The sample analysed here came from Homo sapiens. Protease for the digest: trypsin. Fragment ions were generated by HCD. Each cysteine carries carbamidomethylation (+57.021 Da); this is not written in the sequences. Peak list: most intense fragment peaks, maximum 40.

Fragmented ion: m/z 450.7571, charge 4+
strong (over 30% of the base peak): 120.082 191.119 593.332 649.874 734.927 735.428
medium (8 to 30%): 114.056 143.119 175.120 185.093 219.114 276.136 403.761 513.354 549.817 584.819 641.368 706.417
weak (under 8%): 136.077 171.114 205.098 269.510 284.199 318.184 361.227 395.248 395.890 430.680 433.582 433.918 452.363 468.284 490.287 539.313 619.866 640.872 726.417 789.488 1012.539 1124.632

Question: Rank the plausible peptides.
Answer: [+42.0106]-AAFGILSYEHRPLKR [confident]

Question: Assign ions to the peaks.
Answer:
175.120: y(1)+
513.354: y(4)+
403.761: y(6)++
269.510: y(6)+++
468.284: y(7)++
549.817: y(8)++
593.332: y(9)++
395.890: y(9)+++
649.874: y(10)++
433.582: y(10)+++
706.417: y(11)++
734.927: y(12)++
490.287: y(12)+++
539.313: y(13)+++
114.056: b(1)+
185.093: b(2)+
789.488: y(6)-NH3+
395.248: y(6)-NH3++
584.819: y(9)-NH3++
640.872: y(10)-H2O++
726.417: y(12)-NH3++
143.119: internal GI-CO
171.114: internal GI
191.119: internal AF-CO
205.098: internal FG
219.114: internal AF
276.136: internal AFG
284.199: internal GIL
318.184: internal FGI
120.082: Imm-F
136.077: Imm-Y
433.918: y(10)+++ M+1
735.428: y(12)++ M+1

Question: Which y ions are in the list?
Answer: y1, y4, y6, y7, y8, y9, y10, y11, y12 and y13.

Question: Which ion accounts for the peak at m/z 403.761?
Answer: mz=403.761; ion=y(6)++; description=the last 6 residues (HRPLKR), charge 2+